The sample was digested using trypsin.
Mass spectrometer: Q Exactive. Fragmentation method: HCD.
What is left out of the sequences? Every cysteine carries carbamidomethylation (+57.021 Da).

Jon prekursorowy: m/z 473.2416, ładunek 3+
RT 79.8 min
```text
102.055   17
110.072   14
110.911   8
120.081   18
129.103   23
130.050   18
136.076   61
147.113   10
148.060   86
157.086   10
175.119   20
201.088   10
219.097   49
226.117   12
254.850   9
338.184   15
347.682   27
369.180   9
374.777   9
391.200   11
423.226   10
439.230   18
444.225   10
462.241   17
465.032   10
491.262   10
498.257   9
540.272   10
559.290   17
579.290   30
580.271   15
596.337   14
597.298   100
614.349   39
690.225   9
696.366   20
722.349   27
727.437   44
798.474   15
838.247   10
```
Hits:
1. KDAFPYVGTTYR, almost certain
Formula: C66H96N16O19
Calculated mass: 1416.7038 Da
Share of listed intensity explained: 45%
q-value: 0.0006
Peak assignments: 120.081: F immonium, 136.076: Y immonium, 175.119: y1, 226.117: b2-H2O, 338.184: y2, 439.230: y3, 444.225: b4-H2O, 462.241: b4, 540.272: y4, 559.290: b5, 579.290: y5-H2O, 580.271: y5-NH3, 597.298: y5, 696.366: y6, 722.349: b6